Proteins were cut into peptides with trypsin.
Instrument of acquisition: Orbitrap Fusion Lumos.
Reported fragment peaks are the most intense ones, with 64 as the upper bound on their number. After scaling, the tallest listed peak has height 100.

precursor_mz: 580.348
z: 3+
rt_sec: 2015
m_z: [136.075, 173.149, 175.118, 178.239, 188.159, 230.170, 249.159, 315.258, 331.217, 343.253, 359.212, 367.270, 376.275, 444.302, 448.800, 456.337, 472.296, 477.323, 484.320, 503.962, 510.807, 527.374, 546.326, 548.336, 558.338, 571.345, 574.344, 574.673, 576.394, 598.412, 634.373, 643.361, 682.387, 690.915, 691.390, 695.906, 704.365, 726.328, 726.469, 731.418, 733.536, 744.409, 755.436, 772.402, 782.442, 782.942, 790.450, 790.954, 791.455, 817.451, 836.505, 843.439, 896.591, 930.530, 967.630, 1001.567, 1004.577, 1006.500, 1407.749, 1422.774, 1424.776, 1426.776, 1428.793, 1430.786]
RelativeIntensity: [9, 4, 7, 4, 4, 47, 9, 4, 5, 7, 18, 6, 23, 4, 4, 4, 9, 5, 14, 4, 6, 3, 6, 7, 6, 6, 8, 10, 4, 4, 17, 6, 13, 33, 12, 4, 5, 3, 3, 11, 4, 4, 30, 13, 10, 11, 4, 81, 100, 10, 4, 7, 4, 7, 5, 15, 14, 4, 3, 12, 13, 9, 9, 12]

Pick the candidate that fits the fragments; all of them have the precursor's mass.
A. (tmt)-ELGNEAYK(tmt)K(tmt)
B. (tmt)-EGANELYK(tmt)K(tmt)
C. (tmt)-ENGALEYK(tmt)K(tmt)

(tmt)-ELGNEAYK(tmt)K(tmt), candidate A.

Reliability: 99%
Marked peaks:
| m/z | ion |
|---|---|
| 136.075 | immonium Y |
| 230.170 | cleaved tag |
| 331.217 | a1 |
| 359.212 | b1 |
| 367.270 | y2 2+ |
| 376.275 | y1 |
| 444.302 | a2 |
| 448.800 | y3 2+ |
| 472.296 | b2 |
| 484.320 | y4 2+ |
| 574.344 | p-H2O 3+ |
| 574.673 | p-NH3 3+ |
| 634.373 | y7 2+ |
| 643.361 | b4 |
| 682.387 | b8 2+ |
| 690.915 | y8 2+ |
| 733.536 | y2 |
| 744.409 | a5 |
| 772.402 | b5 |
| 843.439 | b6 |
| 896.591 | y3 |
| 967.630 | y4 |
| 1006.500 | b7 |